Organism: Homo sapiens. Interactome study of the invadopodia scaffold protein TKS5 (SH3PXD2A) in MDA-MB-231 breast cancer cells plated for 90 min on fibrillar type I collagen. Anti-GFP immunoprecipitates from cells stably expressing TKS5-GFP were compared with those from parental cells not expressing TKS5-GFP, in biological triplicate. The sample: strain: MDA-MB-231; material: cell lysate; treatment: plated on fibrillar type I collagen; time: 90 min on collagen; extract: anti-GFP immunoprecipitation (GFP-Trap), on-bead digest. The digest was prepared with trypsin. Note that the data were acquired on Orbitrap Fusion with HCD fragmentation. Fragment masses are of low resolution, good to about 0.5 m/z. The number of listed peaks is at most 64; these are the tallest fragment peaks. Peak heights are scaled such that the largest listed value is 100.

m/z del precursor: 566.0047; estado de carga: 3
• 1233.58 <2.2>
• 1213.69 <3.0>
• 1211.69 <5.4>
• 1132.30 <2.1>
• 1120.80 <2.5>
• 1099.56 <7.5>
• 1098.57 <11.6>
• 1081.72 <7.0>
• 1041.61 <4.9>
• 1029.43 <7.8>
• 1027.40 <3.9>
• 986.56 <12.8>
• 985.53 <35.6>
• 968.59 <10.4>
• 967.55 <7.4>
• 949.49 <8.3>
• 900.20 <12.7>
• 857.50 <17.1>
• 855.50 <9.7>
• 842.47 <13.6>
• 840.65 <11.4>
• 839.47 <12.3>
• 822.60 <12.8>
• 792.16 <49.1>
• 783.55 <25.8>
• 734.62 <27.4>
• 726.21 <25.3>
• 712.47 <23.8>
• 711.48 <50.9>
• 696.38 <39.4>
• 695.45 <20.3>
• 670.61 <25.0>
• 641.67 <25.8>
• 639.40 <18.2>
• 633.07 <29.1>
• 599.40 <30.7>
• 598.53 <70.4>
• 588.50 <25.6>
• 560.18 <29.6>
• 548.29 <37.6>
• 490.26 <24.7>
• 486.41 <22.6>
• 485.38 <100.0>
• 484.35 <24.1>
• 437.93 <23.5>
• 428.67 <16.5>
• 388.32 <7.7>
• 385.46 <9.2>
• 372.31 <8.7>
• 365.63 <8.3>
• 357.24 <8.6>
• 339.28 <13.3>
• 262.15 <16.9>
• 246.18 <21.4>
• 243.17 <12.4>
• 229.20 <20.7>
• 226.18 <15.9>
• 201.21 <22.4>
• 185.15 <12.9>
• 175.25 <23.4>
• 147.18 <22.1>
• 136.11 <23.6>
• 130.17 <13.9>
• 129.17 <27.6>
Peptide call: IDQKAVDSQILPKIK
Certainty: 99%
Other possibilities: -
Chemical formula: C76H134N20O23 | Monoisotopic mass: 1694.9931 Da | Mass error: -0.5 ppm | Intensity explained: 55% | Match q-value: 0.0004 | Source protein: Large ribosomal subunit protein eL6 (RPL6, Q02878) | Protein positions: 248-262 | Protein's organism: Homo sapiens
Fragment annotation: y4 = 485.38, y5 = 598.53, y6 = 711.48, y14(2+) = 792.16, b9 = 985.53, y5 iso1 = 599.40, parent-H2O(3+) = 560.18, y1-H2O = 129.17, y13(2+) = 734.62, y12(2+) = 670.61, y13(3+) = 490.26, y6 iso1 = 712.47, y4 iso1 = 486.41, a2 = 201.21, y1 = 147.18, b2 = 229.20, b8 = 857.50, b3-H2O = 339.28, y7-NH3 = 822.60, b9 iso1 = 986.56, y7 or b8-H2O = 839.47, b10 = 1098.57, b3 = 357.24, y3 = 388.32, b10 iso1 = 1099.56, b9-H2O = 967.55, b10-NH3 = 1081.72, y9 = 1041.61